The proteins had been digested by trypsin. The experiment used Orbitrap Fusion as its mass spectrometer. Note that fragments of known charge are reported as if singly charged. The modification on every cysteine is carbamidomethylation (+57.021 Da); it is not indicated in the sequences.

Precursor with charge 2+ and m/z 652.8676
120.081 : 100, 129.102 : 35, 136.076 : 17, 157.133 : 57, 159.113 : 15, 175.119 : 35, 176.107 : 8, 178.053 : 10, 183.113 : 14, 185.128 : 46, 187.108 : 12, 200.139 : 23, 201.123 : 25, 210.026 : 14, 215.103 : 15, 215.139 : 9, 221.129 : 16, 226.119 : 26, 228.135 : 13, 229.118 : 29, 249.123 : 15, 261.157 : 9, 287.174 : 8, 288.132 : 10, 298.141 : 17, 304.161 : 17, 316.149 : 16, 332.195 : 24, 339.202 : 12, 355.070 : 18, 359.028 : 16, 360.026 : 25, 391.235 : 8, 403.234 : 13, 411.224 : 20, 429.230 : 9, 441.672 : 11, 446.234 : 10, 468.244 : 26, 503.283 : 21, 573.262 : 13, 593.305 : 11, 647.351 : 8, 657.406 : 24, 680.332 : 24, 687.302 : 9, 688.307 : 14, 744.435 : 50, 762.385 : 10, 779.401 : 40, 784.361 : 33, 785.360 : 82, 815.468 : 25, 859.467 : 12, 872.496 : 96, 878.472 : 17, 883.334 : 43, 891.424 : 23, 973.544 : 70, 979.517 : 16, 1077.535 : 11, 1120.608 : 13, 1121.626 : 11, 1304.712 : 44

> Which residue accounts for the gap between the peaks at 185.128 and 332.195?
It works out to 147.067, which fits phenylalanine (F) (residue mass 147.068).

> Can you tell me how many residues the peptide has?
13 residues.

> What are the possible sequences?
ALFTGASGQALLR
Reliability: 0.99

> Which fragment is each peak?
120.08: Imm-F, 157.13: a2, 175.12: y1, 185.13: b2, 332.20: b3, 657.41: y6, 744.44: y7, 815.47: y8, 872.50: y9, 973.54: y10, 1120.61: y11

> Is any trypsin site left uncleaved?
Missed sites: 0.

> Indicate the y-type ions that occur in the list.
y1, y6, y7, y8, y9, y10 and y11.